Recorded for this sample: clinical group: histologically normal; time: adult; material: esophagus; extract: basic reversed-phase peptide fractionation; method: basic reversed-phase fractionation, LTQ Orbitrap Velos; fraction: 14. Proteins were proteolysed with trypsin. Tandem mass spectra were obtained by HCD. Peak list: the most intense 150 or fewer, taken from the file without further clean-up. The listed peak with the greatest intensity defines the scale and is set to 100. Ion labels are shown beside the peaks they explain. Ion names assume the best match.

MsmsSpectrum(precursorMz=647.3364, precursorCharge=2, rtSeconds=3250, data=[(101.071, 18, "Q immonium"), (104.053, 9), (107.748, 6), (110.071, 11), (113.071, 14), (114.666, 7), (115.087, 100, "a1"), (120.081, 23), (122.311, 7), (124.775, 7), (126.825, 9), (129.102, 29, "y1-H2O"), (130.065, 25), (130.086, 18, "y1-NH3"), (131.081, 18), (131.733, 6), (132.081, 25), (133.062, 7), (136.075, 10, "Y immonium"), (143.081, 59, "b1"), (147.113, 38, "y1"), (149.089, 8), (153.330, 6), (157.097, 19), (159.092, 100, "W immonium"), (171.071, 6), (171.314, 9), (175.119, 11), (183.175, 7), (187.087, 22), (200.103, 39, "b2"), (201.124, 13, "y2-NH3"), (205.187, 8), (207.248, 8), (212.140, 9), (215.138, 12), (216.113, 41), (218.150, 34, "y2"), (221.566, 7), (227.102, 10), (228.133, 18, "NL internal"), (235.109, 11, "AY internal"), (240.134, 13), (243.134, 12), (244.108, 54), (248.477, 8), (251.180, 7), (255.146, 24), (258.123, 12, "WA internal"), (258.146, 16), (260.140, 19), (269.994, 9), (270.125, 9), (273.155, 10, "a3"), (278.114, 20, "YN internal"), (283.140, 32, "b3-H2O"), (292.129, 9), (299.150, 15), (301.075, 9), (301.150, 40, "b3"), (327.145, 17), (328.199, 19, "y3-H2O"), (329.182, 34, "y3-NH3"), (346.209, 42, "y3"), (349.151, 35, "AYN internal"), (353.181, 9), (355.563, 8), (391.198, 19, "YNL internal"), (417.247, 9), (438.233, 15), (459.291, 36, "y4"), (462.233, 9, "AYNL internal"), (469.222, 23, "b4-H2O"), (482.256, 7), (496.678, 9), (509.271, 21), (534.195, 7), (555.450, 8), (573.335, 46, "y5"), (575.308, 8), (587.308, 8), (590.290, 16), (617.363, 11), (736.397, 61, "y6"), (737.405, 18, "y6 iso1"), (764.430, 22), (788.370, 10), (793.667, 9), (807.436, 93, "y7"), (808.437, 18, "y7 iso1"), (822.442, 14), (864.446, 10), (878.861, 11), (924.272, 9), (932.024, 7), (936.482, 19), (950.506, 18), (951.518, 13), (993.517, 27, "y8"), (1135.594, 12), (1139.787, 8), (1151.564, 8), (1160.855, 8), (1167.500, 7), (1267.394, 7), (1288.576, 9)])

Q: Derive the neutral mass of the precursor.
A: The calculation (m/z − 1.00728) × 2 returns 1292.658 Da.

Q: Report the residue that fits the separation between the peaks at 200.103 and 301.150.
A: The peaks are 101.047 apart, matching threonine (T) with residue mass 101.048.

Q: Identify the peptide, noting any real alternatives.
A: (carb)-VGTWAYNLQAK - confident

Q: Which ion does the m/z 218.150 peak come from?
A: What appears at m/z 218.150 is y2, namely the last 2 residues (AK), charge 1+.

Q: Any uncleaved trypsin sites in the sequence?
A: The peptide contains none.